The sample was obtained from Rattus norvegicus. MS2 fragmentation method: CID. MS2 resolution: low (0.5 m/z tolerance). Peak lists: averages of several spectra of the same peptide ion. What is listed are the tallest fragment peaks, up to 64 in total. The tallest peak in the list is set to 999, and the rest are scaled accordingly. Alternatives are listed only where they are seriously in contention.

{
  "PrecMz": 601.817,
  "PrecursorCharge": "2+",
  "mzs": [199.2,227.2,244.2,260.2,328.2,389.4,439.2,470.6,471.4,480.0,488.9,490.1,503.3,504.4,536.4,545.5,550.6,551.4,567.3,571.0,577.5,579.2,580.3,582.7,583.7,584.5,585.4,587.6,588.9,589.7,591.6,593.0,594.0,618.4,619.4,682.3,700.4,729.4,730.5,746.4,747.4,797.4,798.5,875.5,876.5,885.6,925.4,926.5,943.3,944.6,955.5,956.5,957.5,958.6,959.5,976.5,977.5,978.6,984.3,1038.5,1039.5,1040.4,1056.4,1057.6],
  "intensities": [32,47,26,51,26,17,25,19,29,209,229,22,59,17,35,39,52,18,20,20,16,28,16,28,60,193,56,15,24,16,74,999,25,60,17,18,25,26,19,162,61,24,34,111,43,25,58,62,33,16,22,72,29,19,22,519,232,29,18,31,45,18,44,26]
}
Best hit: LLTEQDNEIK - 99%
Mods: none
Molecular formula: C51H87N13O20
Calculated mass: 1201.6190 Da
Intensity explained: 75%
Organism: Rattus norvegicus
Order not shown by the fragments: N7-E8
Fragment matches: {"parent-H2O++": 593.0, "y8": 976.5, "y8 isotope": 977.5, "y8++": 488.9, "y8-H2O++": 480.0, "y6": 746.4, "y7": 875.5, "b8-NH3": 926.5, "y6 isotope": 747.4, "y5": 618.4, "y4": 503.3, "b8-H2O": 925.4, "b5": 585.4, "y2": 260.2, "b2": 227.2, "b9-NH3": 1039.5, "b9": 1056.4, "y7 isotope": 876.5, "a2": 199.2, "b9-H2O": 1038.5, "y6-NH3": 729.4, "b9 isotope": 1057.6, "b3": 328.2, "b6": 700.4, "b4-H2O": 439.2, "b7-NH3": 797.4, "y8-NH3": 959.5, "b5-H2O": 567.3, "b9-NH3 isotope": 1040.4, "y4 isotope": 504.4, "y5 isotope": 619.4}